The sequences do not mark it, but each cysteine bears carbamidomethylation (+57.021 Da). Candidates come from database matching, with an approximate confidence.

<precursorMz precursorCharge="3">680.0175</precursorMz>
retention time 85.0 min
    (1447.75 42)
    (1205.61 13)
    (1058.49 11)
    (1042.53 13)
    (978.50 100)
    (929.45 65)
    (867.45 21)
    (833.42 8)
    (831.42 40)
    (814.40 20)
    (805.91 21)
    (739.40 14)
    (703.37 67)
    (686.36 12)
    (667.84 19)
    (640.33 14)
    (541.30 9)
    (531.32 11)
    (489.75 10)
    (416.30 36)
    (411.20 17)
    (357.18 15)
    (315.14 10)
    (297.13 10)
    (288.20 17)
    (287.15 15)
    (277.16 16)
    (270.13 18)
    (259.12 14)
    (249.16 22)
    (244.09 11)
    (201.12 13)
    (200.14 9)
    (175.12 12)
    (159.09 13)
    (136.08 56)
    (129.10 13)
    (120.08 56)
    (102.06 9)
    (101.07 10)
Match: QWLYLENIFQGDDIRK (99%)
Mods: none
Calculated mass: 2037.0320 Da
Backbone bonds with an ion: 10 of 15
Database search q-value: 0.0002
Stretches of unproven order: Q1-W2, N7-I8, G11-D12, I14-K16
Annotation: 416.30 = y3, 531.32 = y4, 703.37 = y6, 831.42 = y7, 978.50 = y8, 489.75 = y8²⁺, 1205.61 = y10, 667.84 = y11²⁺, 1447.75 = y12, 805.91 = y13²⁺, 315.14 = b2, 833.42 = b6, 129.10 = y1-H2O, 200.14 = y3-NH3²⁺, 814.40 = y7-NH3, 297.13 = b2-H2O, 411.20 = b3-NH3, 686.36 = b5-H2O, 929.45 = b7-H2O, 1042.53 = b8-H2O, 101.07 = a1, 287.15 = a2, 244.09 = internal EN, 249.16 = internal LY-CO, 277.16 = internal LY, 357.18 = internal LEN, 102.06 = imm E, 120.08 = imm F, 136.08 = imm Y, 159.09 = imm W

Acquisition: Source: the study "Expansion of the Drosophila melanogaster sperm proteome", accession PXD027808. The specimen is from Drosophila melanogaster. Conditions of this sample: strain: w1118; material: sperm from seminal vesicles; time: 7 days old; medium: cornmeal medium. The protease here was trypsin. Recorded on Q Exactive.